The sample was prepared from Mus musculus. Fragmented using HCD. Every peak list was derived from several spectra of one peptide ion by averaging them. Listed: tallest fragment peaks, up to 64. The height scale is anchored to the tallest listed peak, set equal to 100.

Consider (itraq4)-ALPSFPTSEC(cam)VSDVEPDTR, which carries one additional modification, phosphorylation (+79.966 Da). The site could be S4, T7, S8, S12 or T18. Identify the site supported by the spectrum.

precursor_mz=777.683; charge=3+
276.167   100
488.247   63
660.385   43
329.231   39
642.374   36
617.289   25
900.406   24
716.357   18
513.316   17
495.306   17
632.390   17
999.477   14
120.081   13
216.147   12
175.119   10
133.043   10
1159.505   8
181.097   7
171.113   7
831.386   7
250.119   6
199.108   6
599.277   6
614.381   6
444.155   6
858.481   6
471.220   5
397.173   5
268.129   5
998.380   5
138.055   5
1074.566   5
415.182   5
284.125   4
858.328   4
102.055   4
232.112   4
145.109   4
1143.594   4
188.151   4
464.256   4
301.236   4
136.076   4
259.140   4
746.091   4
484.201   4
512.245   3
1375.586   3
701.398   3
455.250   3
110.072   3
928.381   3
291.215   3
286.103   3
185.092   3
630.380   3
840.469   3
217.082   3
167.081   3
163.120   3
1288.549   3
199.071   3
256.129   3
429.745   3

The modification must be on S12, not on S8, to fit y8 at 998.380 and b9 at 1074.566. Ion evidence (b7 at 858.481, y8 at 998.380 and b9 at 1074.566) fits S12, not T7. y2 at 276.167, y4 at 488.247 and y5 at 617.289 will fit S12 but will not fit T18. S12 is the modified position, so the peptide reads (itraq4)-ALPSFPTSEC(cam)VS(ph)DVEPDTR.

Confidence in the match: very strong, 99%
Matched peaks: immonium E = 102.055; immonium F = 120.081; immonium C(cam) = 133.043; whole tag = 145.109; PS-H2O internal = 167.081; PT-CO internal = 171.113; y1 = 175.119; PT-H2O internal = 181.097; PS internal = 185.092; a1 = 188.151; SE-H2O internal = 199.071; PT internal = 199.108; b1 = 216.147; SE internal = 217.082; y2-NH3 = 259.140; y2 = 276.167; a2 = 301.236; b2 = 329.231; PTSE internal = 415.182; y4-NH3 = 471.220; y4 = 488.247; b4-H2O = 495.306; b4 = 513.316; y5-H2O = 599.277; y5 = 617.289; a5 = 632.390; b5-H2O = 642.374; b5 = 660.385; y6 = 716.357; y7 = 831.386; b7-H2O = 840.469; b7 = 858.481; y8-H3PO4 = 900.406; y8 = 998.380; y9-H3PO4 = 999.477; b9 = 1074.566; y10-H3PO4 = 1159.505; y11-H3PO4 = 1288.549; y12-H3PO4 = 1375.586